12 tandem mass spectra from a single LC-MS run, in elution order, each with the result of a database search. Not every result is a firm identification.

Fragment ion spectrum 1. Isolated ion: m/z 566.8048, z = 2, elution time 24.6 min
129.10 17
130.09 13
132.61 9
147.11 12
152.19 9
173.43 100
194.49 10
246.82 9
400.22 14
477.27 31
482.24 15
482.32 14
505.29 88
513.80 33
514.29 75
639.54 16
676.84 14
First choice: no peptide assigned
Measured neutral mass: 1131.595 Da

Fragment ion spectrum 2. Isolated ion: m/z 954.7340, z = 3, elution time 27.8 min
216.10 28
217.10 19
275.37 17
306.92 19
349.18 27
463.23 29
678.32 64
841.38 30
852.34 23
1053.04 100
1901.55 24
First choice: SQNSSQNSSQNSSQNNSQNYSQNSSR
Confidence: uncertain, 60%
Not ruled out: none in contention
Measured neutral mass: 2861.180 Da
Interpreted peaks: 216.10 [b(2)]; 349.18 [y(3)]; 463.23 [y(4)]; 678.32 [y(6)]; 841.38 [y(7)]

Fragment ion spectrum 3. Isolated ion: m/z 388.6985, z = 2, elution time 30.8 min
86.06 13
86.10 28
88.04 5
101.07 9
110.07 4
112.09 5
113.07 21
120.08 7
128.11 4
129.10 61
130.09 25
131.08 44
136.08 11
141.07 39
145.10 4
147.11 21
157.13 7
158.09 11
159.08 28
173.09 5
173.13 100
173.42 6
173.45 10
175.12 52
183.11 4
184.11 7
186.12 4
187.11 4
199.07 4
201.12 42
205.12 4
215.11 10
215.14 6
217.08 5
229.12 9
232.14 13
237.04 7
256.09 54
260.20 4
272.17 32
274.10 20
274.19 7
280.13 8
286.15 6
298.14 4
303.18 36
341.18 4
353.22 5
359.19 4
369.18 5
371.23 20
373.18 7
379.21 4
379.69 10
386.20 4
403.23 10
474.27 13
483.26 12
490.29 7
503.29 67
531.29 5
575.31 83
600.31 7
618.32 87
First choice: GTDLSAGR
Confidence: favoured, 70%
Not ruled out: none in contention
Measured neutral mass: 775.382 Da
Interpreted peaks: 86.10 [imm(L/I)]; 88.04 [imm(D)]; 112.09 [imm(R-NH3)]; 131.08 [a(2)]; 141.07 [b(2)-H2O]; 158.09 [y(1)-NH3]; 159.08 [b(2)]; 173.13 [internal-LS-CO]; 175.12 [y(1)]; 183.11 [internal-LS-H2O]; 199.07 [internal-TD-H2O]; 201.12 [internal-LS]; 215.11 [y(2)-NH3]; 217.08 [internal-TD]; 229.12 [internal-DL]; 232.14 [y(2)]; 256.09 [b(3)-H2O]; 274.10 [b(3)]; 286.15 [y(3)-NH3]; 303.18 [y(3)]; 369.18 [b(4)-H2O]; 373.18 [y(4)-NH3]; 379.69 [precursor-H2O++]; 503.29 [y(5)]; 600.31 [y(6)-H2O]; 618.32 [y(6)]

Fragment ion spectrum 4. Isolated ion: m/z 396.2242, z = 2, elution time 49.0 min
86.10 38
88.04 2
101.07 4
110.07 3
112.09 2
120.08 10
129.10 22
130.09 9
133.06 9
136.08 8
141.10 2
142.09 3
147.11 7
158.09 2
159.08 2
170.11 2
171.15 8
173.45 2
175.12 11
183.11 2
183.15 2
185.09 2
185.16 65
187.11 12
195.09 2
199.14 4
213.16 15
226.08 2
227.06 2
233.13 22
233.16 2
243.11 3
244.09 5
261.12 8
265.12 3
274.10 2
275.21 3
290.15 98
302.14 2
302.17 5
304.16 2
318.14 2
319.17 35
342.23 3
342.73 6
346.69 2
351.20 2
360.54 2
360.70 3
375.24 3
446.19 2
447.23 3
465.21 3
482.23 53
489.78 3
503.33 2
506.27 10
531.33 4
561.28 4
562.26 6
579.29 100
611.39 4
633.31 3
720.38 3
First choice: VLPYGSR
Confidence: probable, 85%
Not ruled out: none in contention
Modified residues: none
Precursor error: +0.1 ppm
Measured neutral mass: 790.434 Da
Order not shown by the fragments: G5-S6
Interpreted peaks: 86.10 [imm(L/I)]; 112.09 [imm(R-NH3)]; 136.08 [imm(Y)]; 158.09 [y(1)-NH3]; 175.12 [y(1)]; 185.16 [a(2)]; 213.16 [b(2)]; 233.13 [internal-PY-CO]; 261.12 [internal-PY]; 290.15 [y(5)++]; 318.14 [internal-PYG]; 319.17 [y(3)]; 346.69 [y(6)++]; 465.21 [y(4)-NH3]; 482.23 [y(4)]; 561.28 [y(5)-H2O]; 562.26 [y(5)-NH3]; 579.29 [y(5)]

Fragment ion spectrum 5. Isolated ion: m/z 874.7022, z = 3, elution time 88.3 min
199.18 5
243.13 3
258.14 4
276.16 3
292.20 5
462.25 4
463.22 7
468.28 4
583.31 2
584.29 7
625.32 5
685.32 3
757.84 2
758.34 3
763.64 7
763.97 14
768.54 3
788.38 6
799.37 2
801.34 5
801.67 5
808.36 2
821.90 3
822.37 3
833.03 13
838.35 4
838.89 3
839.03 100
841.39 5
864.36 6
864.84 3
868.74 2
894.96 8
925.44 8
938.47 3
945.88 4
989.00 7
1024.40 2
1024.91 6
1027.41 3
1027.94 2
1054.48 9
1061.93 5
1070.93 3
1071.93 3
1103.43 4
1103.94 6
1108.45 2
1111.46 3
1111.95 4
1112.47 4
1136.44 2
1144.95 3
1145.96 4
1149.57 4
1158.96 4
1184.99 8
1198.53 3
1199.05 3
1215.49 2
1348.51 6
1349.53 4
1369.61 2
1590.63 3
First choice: not identified
Measured neutral mass: 2621.085 Da

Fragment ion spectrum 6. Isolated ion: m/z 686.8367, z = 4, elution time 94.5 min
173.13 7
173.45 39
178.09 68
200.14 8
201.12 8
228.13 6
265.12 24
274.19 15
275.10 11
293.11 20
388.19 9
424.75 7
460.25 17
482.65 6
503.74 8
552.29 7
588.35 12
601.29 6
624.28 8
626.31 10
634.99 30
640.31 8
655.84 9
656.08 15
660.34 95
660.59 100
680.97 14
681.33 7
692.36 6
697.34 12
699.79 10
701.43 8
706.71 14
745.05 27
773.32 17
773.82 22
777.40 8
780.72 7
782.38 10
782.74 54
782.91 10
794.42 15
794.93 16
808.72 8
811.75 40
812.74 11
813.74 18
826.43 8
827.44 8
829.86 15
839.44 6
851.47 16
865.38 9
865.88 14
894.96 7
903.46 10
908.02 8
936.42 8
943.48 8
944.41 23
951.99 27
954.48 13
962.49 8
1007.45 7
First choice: no confident match
Measured neutral mass: 2743.318 Da

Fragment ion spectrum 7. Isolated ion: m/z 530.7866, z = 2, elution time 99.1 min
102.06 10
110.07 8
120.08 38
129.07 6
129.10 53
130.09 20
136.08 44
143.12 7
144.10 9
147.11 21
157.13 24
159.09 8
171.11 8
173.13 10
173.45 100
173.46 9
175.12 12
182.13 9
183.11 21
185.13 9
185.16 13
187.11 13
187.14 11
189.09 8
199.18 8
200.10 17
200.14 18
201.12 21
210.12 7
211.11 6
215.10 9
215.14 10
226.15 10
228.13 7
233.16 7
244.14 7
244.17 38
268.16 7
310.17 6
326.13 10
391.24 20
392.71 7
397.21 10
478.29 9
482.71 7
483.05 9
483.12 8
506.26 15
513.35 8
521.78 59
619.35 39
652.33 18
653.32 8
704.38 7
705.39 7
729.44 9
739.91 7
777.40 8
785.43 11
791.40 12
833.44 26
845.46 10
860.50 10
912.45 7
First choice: QVDVLDFPK
Confidence: secure, 98%
Not ruled out: none in contention
Modified residues: none
Precursor error: -1.3 ppm
Measured neutral mass: 1059.559 Da
Order not shown by the fragments: Q1-V2, D3-V4
Interpreted peaks: 120.08 [imm(F)]; 129.10 [y(1)-H2O]; 130.09 [y(1)-NH3]; 147.11 [y(1)]; 200.14 [a(2)]; 210.12 [b(2)-H2O]; 211.11 [b(2)-NH3]; 226.15 [y(2)-H2O]; 228.13 [b(2)]; 244.17 [y(2)]; 310.17 [y(5)++]; 326.13 [b(3)-NH3]; 391.24 [y(3)]; 506.26 [y(4)]; 521.78 [precursor-H2O++]; 619.35 [y(5)]; 652.33 [b(6)-H2O]; 653.32 [b(6)-NH3]; 833.44 [y(7)]

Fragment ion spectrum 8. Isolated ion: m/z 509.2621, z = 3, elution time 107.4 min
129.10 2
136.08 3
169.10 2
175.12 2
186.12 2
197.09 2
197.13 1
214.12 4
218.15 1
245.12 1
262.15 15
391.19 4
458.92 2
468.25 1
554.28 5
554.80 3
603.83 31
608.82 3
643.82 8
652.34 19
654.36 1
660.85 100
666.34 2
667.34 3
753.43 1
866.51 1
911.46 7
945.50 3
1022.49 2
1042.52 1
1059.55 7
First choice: no confident match
Measured neutral mass: 1524.764 Da

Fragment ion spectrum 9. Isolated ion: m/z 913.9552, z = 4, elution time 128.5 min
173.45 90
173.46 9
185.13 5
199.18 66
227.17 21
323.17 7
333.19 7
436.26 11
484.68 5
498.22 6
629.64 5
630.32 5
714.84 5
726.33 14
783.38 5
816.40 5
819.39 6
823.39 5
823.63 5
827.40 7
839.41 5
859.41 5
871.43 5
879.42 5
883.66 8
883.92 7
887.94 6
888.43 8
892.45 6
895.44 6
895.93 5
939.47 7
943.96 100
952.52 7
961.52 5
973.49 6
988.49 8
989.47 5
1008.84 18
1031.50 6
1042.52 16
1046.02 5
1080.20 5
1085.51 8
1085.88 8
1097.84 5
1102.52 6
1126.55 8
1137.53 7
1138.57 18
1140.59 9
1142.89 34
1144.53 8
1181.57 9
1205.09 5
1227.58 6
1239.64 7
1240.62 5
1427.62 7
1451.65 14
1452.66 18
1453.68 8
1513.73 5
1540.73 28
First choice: IIGDETPITC[+58.0055]RPADLIPPQLPQFEKEC[+58.0055]AQWK
Confidence: probable, 90%
Not ruled out: none in contention
Measured neutral mass: 3651.792 Da
Interpreted peaks: 199.18 [a(2)]; 227.17 [b(2)]; 323.17 [internal-PPQ]; 333.19 [y(2)]; 436.26 [internal-IPPQ]; 629.64 [y(15)+++]; 630.32 [internal-PQFEK]; 726.33 [y(11)++]; 827.40 [b(15)++]; 895.44 [y(14)++]; 943.96 [y(15)++]; 1008.84 [y(25)+++]; 1042.52 [y(26)+++]; 1142.89 [y(29)+++]; 1451.65 [y(11)]; 1452.66 [y(11) isotope]; 1540.73 [b(14)]

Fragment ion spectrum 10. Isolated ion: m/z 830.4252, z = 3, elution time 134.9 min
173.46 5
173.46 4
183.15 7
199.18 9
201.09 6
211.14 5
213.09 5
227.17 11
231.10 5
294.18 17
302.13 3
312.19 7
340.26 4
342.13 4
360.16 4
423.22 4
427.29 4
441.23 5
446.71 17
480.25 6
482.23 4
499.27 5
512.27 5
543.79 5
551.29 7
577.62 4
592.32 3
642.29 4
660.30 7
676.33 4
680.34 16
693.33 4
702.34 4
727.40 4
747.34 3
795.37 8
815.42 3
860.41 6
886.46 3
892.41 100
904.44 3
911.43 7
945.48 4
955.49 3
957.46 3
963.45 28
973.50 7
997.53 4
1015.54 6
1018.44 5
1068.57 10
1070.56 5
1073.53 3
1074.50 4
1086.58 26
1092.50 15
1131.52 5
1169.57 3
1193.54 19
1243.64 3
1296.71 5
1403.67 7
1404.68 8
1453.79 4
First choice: unidentified
Measured neutral mass: 2488.254 Da

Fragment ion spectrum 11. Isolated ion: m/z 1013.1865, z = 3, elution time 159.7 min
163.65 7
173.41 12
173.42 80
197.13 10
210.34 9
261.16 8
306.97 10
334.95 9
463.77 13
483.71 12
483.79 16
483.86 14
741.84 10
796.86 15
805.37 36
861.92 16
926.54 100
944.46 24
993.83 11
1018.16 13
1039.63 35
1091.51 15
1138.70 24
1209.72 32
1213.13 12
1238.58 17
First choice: [Acetyl]-M[Oxidation]IFGNVSNEFFDQQIAVLPAALQSAIR
Confidence: uncertain, 60%
Not ruled out: none in contention
Measured neutral mass: 3036.538 Da
Interpreted peaks: 463.77 [y(9)++]; 926.54 [y(9)]; 1039.63 [y(10)]; 1138.70 [y(11)]

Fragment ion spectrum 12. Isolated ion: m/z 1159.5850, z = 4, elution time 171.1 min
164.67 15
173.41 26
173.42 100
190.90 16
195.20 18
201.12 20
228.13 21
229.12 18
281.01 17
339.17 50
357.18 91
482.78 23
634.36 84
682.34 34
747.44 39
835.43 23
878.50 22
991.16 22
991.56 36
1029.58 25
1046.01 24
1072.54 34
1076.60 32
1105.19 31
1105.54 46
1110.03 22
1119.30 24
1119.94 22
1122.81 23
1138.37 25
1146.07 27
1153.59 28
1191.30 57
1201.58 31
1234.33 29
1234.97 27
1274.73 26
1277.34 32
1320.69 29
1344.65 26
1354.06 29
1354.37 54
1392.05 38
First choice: unknown
Measured neutral mass: 4634.311 Da

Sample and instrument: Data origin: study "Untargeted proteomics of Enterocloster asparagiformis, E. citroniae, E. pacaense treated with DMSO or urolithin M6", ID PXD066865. Sample details: material: cell lysate; treatment: vehicle (DMSO); time: 4 h. Cleavage enzyme: trypsin. Instrument: Orbitrap Fusion.